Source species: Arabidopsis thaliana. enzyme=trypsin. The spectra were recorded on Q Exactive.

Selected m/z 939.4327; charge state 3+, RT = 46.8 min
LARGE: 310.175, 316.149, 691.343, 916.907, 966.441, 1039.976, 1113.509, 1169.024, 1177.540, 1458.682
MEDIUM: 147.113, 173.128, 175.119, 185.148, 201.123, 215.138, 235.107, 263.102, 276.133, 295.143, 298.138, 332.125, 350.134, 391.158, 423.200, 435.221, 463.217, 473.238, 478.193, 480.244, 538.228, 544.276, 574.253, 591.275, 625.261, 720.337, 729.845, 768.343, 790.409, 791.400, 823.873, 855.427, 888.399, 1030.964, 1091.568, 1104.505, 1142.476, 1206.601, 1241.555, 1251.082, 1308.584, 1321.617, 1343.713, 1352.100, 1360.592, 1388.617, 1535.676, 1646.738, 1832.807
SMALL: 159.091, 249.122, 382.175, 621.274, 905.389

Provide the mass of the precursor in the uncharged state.
That works out to 2815.276 Da: (m/z − 1.00728) × 3.

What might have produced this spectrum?
LSDFQFFVGEGMHDDSTLVFAYYK, probability 99%

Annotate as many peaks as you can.
y1 147.113; a2 173.128; b2 201.123; TL internal 215.138; AY internal 235.107; DF internal 263.102; FQ internal 276.133; FF internal 295.143; b3-H2O 298.138; y2 310.175; b3 316.149; SDF-H2O internal 332.125; SDF internal 350.134; FAY internal 382.175; DFQ internal 391.158; FQF internal 423.200; a4 435.221; b4 463.217; y3 473.238; SDFQ internal 478.193; DFQF internal 538.228; y4 544.276; b5-NH3 574.253; b5 591.275; y5 691.343; b6-H2O 720.337; y12++ 729.845; y6 790.409; y14++ 823.873; y15++ 888.399; y16++ 916.907; y17++ 966.441; y18-H2O++ 1030.964; y18++ 1039.976; y9 1091.568; y19-H2O++ 1104.505; y19++ 1113.509; y20-NH3++ 1169.024; y20++ 1177.540; y10 1206.601; y21++ 1251.082; y22++ 1308.584; y11 1321.617; y23++ 1352.100; y12 1458.682; y14 1646.738; y16 1832.807

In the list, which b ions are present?
b2, b3, b4 and b5.

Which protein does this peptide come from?
Translationally-controlled tumor protein 1 (TCTP1, P31265), residues 125 to 148; the same sequence is also encoded elsewhere (other genes: 1).

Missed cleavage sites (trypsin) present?
The peptide contains none.